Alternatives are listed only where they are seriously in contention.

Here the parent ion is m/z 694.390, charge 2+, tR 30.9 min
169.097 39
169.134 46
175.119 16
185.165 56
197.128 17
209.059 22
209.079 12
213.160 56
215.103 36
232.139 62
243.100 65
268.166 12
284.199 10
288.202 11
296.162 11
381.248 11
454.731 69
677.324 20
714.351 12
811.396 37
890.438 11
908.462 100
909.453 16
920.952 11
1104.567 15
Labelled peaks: 175.119 y1 +R | 232.139 y2 +G | 714.351 y8 | 811.396 y9 +P | 908.462 y10 +P | 454.731 y10^2+ | 1104.567 y12 +PV | 213.160 b2 +LV | 284.199 b3 +A | 381.248 b4 +P | 185.165 a2 | 169.097 internal AP | 169.134 internal PV-CO | 197.128 internal PV | 268.166 internal VAP
Best candidate: LVAPVPPGAAPAN[Deamidated]GR (98%)
Elemental formula: C62H102N18O18
Share of listed intensity explained: 72%
Backbone bonds with an ion: 8 of 14
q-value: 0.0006
Protein match: Protein FAM83A (FAM83A, Q86UY5)
Position in protein: 304-318

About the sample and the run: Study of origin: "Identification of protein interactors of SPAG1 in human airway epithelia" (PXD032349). Sample origin: Homo sapiens. SPAG1 immunoprecipitates were run briefly into SDS-PAGE, reduced, alkylated and digested with trypsin in gel, then desalted on C18. They were analysed by nanoLC (C18, 120 min) on a Q Exactive HF with data-dependent top-15 HCD. Digestion protease: trypsin. Tandem mass spectra were obtained on Q Exactive HF by means of HCD fragmentation.